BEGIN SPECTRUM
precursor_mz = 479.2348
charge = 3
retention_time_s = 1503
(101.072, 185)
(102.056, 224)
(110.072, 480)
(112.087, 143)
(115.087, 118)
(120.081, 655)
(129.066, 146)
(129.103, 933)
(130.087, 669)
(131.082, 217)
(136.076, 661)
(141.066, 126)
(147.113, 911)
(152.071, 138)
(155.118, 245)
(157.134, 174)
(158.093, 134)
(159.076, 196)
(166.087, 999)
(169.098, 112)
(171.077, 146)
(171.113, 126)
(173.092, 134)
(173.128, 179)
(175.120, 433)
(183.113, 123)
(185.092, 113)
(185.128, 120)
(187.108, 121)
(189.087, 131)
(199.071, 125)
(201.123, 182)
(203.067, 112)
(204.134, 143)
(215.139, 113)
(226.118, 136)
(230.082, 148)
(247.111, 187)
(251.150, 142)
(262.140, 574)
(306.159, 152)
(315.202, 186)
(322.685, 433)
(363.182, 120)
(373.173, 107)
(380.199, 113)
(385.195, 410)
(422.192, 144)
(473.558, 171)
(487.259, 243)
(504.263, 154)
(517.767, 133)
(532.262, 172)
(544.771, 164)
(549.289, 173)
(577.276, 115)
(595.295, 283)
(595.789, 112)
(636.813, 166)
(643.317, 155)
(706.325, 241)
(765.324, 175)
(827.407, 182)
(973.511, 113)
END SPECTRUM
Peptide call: VM(+15.99)TDNAQRLEDK
How sure: 99%
Other possibilities: none in contention
Formula: C57H98N18O23S
Monoisotopic mass: 1434.6773 Da
Precursor mass error: +3.7 ppm
Protein's organism: Caenorhabditis elegans
Observed mass: 1434.683 Da
Residues the ladder does not order: V1-M2, N5-R8, L9-E10
Assigned peaks: 101.07 [immonium Q]; 102.06 [immonium E]; 112.09 [immonium R-NH3]; 129.10 [y1-H2O]; 130.09 [y1-NH3]; 147.11 [y1]; 183.11 [b2-CH4SO]; 247.11 [b2]; 262.14 [y2]; 373.17 [y3-H2O]; 473.56 [p-NH3^3+]; 487.26 [y8^2+]; 504.26 [y4]; 544.77 [y9^2+]; 595.30 [y10^2+]; 973.51 [y8]

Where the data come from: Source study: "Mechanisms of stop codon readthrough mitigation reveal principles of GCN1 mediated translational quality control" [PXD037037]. The study covers Caenorhabditis elegans and Homo sapiens. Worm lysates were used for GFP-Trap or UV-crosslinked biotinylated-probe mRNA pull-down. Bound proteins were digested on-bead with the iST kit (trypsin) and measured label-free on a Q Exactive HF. The peptides come from proteins digested with trypsin. Fragmentation: HCD; instrument: Q Exactive HF.